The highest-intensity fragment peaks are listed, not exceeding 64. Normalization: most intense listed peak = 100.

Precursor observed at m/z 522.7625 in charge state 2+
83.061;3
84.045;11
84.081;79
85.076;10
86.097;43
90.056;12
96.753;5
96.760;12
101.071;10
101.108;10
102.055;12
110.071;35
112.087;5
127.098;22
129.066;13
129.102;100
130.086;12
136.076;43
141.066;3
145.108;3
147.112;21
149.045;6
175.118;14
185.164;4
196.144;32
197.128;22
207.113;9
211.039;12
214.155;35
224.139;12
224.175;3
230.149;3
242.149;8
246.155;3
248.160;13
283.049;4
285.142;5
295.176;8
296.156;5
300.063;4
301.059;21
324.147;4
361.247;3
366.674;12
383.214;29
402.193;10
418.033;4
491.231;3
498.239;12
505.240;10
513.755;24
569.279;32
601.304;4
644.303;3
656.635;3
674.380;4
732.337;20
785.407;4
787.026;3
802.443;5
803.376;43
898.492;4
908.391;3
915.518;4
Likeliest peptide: QIAYADHAR
Chance of being right: 99%
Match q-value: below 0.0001; Neutral mass: 1043.510 Da; Residues whose order the peaks leave open: Q1-I2
Marked peaks: 84.045 imm Q-NH3, 86.097 imm L/I, 101.071 a1+, 110.071 imm H, 112.087 imm R-NH3, 136.076 imm Y, 175.118 y1+, 214.155 a2+, 224.139 b2-H2O+, 242.149 b2+, 246.155 y2+, 285.142 y5++, 295.176 b3-H2O+, 296.156 b3-NH3+, 366.674 y6++, 383.214 y3+, 402.193 y7++, 498.239 y4+, 513.755 precursor-H2O++, 569.279 y5+, 644.303 b6-H2O+, 732.337 y6+, 803.376 y7+

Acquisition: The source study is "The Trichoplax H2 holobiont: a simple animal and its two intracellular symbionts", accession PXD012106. Sample organism: Trichoplax sp. H2. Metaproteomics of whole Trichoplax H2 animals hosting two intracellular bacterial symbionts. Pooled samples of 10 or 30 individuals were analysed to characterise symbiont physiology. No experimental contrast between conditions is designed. The proteins had been digested by trypsin. Precursors were fragmented using HCD; instrument: Q Exactive.